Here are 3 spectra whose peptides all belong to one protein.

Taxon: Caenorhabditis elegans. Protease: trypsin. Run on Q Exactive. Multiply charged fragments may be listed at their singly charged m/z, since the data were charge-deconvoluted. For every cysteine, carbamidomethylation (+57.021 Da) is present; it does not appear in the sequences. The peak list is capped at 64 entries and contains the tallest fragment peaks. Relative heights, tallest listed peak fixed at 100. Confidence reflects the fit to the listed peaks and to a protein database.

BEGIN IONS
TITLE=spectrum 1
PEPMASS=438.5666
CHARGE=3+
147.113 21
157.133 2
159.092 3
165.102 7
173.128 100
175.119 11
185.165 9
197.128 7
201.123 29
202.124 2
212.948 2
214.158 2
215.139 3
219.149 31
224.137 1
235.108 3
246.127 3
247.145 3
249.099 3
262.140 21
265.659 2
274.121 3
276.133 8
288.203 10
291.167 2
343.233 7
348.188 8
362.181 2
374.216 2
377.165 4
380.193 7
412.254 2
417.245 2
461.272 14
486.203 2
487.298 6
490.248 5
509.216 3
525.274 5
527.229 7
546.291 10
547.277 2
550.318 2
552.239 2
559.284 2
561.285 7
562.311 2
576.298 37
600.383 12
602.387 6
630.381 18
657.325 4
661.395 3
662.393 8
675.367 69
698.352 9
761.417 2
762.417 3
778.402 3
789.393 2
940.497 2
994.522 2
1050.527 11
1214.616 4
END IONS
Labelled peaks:
y1: 147.11
a2: 219.15
b2: 247.15
y2: 262.14
y3: 377.17
y4: 490.25
y9-H2O^2: 525.27
y5: 561.29
y6: 698.35
y9-NH3: 1050.53
y10: 1214.62
Peptide: VFQLQHAIDDK (prob. 99%)

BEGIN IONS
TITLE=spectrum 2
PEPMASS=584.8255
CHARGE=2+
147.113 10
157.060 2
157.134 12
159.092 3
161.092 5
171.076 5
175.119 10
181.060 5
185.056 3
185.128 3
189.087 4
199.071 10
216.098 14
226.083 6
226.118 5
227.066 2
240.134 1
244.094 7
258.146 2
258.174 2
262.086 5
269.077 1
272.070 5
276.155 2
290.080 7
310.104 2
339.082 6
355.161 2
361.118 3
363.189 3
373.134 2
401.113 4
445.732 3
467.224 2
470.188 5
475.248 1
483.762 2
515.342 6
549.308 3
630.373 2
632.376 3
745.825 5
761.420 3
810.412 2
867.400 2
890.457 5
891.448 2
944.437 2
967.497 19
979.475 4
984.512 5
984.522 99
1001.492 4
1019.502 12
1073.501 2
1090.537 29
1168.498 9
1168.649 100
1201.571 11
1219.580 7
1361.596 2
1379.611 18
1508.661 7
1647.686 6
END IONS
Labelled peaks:
a2: 157.13
y1: 175.12
b2: 185.13
int PQE: 355.16
int QED: 373.13
int PQED: 470.19
y8-H2O^2: 483.76
y4: 515.34
y9^2: 549.31
y5: 630.37
y8-NH3: 967.50
y8: 984.52
parent: 1168.65
Peptide: AIPQEDAIRR (prob. 98%)

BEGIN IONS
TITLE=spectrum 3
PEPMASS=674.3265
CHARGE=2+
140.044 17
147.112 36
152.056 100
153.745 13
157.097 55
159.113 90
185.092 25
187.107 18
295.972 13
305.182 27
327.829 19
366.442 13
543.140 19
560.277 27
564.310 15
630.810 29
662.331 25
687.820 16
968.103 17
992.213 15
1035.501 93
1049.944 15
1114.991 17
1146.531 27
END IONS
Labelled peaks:
y1: 147.11
a2: 157.10
b2: 185.09
y3: 305.18
y11^2: 630.81
y6: 662.33
y9: 1035.50
y10-NH3: 1146.53
Peptide: SPQEMIDELSAK (prob. 99%)

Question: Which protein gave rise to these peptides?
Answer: Nuclear anchorage protein 1 (anc-1, Q9N4M4).